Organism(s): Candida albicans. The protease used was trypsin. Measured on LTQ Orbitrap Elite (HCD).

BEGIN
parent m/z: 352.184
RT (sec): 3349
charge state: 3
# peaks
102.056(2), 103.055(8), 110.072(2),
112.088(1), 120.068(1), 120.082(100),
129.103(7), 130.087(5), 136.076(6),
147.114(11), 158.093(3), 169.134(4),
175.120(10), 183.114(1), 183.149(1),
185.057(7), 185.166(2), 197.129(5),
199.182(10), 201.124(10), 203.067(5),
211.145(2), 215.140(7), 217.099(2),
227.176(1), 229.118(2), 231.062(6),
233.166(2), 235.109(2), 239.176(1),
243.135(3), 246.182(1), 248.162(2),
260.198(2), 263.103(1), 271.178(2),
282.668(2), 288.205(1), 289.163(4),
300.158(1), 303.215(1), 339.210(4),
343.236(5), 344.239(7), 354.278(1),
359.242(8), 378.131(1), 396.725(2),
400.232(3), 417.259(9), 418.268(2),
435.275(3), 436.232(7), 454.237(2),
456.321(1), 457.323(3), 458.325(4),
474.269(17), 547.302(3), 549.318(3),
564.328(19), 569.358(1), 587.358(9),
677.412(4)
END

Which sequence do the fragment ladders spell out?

A neutral mass of 1053.530 Da follows from the precursor at m/z 352.184 with charge 3+.

Here is the y series, read from the C-terminus and starting from water plus a proton (19.018):
y1 147.114: +128.096 = K
y2 303.215: +156.101 = R
y3 417.259: +114.044 = N
y4 564.328: +147.069 = F
y5 677.412: +113.084 = L/I
Step from the last y ion to MH+: 377.13 = a gap, left open

b series, N-terminal residue first, counted from a proton (1.007):
b2 263.103: +262.096 = a gap that fits D + F, or M + M (order open)
b3 378.131: +115.028 = D

These steps get as far as <262.096>DLFNRK, leaving the gaps open. Each L may be isoleucine.

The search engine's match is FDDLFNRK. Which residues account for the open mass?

- FD: calculated 262.095, observed 262.096
Total: 1053.524 Da calculated, 1053.530 Da from the precursor.

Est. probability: 99%
Ions assigned:
* 147.114 = y1
* 303.215 = y2
* 417.259 = y3
* 564.328 = y4
* 282.668 = y4 2+
* 677.412 = y5
* 339.210 = y5 2+
* 396.725 = y6 2+
* 454.237 = y7 2+
* 263.103 = b2
* 378.131 = b3
* 129.103 = y1-H2O
* 130.087 = y1-NH3
* 400.232 = y3-NH3
* 547.302 = y4-NH3
* 235.109 = a2
* 201.124 = int(DL-CO)
* 203.067 = int(DD-CO)
* 229.118 = int(DL)
* 231.062 = int(DD)
* 112.088 = immonium R-NH3
* 120.082 = immonium F